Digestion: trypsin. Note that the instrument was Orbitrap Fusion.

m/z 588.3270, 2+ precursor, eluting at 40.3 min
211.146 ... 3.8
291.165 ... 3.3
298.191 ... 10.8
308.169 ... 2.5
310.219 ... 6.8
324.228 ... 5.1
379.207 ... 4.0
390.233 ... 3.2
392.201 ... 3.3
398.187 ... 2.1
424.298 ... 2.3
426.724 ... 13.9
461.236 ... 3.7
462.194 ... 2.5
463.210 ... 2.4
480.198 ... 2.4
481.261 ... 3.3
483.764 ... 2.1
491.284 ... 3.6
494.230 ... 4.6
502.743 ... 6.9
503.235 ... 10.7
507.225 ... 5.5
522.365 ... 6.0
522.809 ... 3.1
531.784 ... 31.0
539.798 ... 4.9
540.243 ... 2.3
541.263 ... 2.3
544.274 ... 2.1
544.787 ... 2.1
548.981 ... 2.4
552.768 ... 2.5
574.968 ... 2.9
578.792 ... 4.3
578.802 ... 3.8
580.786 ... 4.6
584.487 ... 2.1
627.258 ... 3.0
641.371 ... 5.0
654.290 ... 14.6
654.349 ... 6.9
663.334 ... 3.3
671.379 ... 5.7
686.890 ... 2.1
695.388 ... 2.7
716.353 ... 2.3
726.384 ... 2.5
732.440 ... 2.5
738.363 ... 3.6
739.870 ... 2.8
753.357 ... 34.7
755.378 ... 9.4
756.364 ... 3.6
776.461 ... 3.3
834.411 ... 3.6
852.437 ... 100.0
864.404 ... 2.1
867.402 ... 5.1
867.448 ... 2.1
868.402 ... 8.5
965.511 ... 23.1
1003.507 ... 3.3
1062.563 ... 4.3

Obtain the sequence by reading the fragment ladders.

Precursor m/z = 588.3270, charge = 2+, neutral mass = 1174.639 Da.

y series read C-terminus first; origin at water plus a proton (19.018):
y? 392.201: +373.183 = a stretch of undetermined residues
y? 507.225: +115.024 = D
y? 654.290: +147.065 = F
y? 753.357: +99.067 = V
y? 852.437: +99.080 = V
y? 965.511: +113.074 = L/I
y? 1062.563: +97.052 = P
Step from the final y ion to the whole peptide (MH+): 113.08 = L/I

Start at 1.007 (a proton) and follow the b series from the N-terminus:
b2 211.146: +210.139 = a gap that may be L/I + P (this step gives no order)
b3 324.228: +113.082 = L/I
b5 522.365: +198.137 = tentatively V + V

Result: LPLVVFD[gap 373.183], incomplete where a mass is shown. L stands for leucine or isoleucine, which have the same mass.

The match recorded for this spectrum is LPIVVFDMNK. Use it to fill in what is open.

MNK accounts for the 373.183 gap (calc. 373.178).
Calculated mass 1174.642 Da; observed 1174.639 Da.

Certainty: 0.99
Ion assignments:
  211.15 b2
  324.23 b3
  392.20 y3
  426.72 y7 2+
  461.24 internal VVFD
  507.23 y4
  522.37 b5
  531.78 y9 2+
  654.29 y5
  671.38 internal PIVVFD
  753.36 y6
  834.41 y7-H2O
  852.44 y7
  965.51 y8
  1062.56 y9